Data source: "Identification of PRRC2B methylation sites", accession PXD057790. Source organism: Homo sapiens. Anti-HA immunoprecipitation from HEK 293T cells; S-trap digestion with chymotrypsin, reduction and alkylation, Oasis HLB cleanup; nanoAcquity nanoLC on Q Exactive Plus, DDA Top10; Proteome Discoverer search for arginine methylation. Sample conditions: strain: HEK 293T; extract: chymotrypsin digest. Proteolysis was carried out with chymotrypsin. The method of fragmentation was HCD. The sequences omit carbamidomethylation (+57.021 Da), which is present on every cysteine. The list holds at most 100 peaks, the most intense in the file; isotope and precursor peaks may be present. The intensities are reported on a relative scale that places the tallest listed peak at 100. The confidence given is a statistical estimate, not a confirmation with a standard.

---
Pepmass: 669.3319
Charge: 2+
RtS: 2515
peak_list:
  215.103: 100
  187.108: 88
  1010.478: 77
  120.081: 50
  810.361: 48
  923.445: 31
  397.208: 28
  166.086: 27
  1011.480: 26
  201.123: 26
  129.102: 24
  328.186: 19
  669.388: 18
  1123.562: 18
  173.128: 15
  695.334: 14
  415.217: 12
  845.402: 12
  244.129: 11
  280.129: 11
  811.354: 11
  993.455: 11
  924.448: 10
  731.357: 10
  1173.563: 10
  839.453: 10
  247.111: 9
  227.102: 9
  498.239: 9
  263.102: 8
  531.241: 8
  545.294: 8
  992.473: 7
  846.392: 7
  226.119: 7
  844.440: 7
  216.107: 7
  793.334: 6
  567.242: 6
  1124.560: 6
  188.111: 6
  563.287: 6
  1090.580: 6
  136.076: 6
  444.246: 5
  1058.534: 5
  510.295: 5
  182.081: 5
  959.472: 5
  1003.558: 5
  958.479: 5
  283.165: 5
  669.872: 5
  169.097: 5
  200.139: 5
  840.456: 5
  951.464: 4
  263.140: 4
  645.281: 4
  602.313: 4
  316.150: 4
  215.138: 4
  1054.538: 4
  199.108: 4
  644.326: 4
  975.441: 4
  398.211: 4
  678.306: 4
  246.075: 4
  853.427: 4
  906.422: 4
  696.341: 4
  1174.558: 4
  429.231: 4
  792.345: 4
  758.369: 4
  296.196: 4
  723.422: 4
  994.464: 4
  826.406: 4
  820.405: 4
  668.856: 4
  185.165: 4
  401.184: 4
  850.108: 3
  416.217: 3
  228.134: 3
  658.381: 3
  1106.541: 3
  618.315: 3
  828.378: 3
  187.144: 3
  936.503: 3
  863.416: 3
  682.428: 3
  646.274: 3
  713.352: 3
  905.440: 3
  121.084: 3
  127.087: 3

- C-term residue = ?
  F (phenylalanine).

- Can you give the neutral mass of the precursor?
  1336.649 Da. Working: subtract the proton mass 1.00728 from the m/z, then multiply by 2.

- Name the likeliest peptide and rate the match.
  {"DVISIDKTGENF": 0.99}

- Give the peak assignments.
  166.086 y1
280.129 y2
567.242 y5
695.334 y6
810.361 y7
923.445 y8
1010.478 y9
1123.562 y10
215.103 b2
328.186 b3
415.217 b4
1058.534 b10
263.102 y2-NH3
678.306 y6-NH3
792.345 y7-H2O
793.334 y7-NH3
905.440 y8-H2O
906.422 y8-NH3
992.473 y9-H2O
993.455 y9-NH3
1106.541 y10-NH3
397.208 b4-H2O
510.295 b5-H2O
187.108 a2
173.128 int(IS-CO)
201.123 int(IS)
244.129 int(DK)
316.150 int(SID)
429.231 int(ISID)
444.246 int(SIDK)
120.081 immonium F
121.084 immonium F M+1
188.111 a2 M+1
216.107 b2 M+1
398.211 b4-H2O M+1
416.217 b4 M+1
696.341 y6 M+1
924.448 y8 M+1
994.464 y9-NH3 M+1
1011.480 y9 M+1
1124.560 y10 M+1

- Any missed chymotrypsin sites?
  It has none.

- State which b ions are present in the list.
  b2, b3, b4 and b10.

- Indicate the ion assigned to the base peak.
  The ion b2 gives the peak at m/z 215.103; it corresponds to the first 2 residues (DV), charge 1+.